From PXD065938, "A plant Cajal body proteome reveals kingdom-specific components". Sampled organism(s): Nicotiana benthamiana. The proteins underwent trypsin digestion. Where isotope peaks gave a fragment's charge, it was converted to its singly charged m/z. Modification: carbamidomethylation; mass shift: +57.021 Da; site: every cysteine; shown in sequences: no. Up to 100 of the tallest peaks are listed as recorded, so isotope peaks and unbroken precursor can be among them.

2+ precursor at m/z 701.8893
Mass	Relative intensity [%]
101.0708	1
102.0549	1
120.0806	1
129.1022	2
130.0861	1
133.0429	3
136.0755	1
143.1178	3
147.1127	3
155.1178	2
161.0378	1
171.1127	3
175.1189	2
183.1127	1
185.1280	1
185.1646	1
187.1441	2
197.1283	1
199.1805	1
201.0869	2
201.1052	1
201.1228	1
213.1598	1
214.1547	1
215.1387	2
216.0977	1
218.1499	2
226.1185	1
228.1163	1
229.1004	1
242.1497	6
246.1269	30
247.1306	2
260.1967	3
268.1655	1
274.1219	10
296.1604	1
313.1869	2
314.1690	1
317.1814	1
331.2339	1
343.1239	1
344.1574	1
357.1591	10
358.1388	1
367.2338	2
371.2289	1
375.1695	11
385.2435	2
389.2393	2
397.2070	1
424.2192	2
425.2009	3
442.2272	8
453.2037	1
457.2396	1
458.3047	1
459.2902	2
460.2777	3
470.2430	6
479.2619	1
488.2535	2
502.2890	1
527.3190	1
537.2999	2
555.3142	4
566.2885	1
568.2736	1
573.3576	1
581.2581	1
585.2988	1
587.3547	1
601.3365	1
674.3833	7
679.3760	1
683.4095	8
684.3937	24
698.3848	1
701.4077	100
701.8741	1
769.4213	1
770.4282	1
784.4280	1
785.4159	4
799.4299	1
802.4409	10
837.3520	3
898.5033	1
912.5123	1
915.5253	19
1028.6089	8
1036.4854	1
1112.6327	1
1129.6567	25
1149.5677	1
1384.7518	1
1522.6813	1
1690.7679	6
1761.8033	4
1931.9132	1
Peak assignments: immonium Q 101.0708 | y1-H2O 129.1022 | y1-NH3 130.0861 | a1 133.0429 | y1 147.1127 | internal LA 185.1280 | internal IT-CO 187.1441 | internal IT-H2O 197.1283 | y2-NH3 201.1228 | internal IQ-CO 214.1547 | internal IT 215.1387 | internal QS 216.0977 | y2 218.1499 | internal IQ 242.1497 | a2 246.1269 | a2 M+1 247.1306 | b2 274.1219 | internal QLA 313.1869 | y3 331.2339 | internal QSQ 344.1574 | b3-H2O 357.1591 | b3 375.1695 | internal IQSQ 457.2396 | y4 459.2902 | b4-H2O 470.2430 | b4 488.2535 | y5 587.3547 | b5 601.3365 | y6 674.3833 | y7-H2O 784.4280 | y7-NH3 785.4159 | y7 802.4409 | y8-NH3 898.5033 | y8 915.5253 | y9 1028.6089 | y10-NH3 1112.6327 | y10 1129.6567
Candidate: CITIIQSQQLAK
Conf.: near certain
Other contenders: nothing close
PTMs: only the fixed ones | Calculated monoisotopic mass: 1401.7650 Da | Matched intensity: 45% | Bonds covered: 10 of 11 | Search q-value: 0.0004 | Precursor neutral mass: 1401.764 Da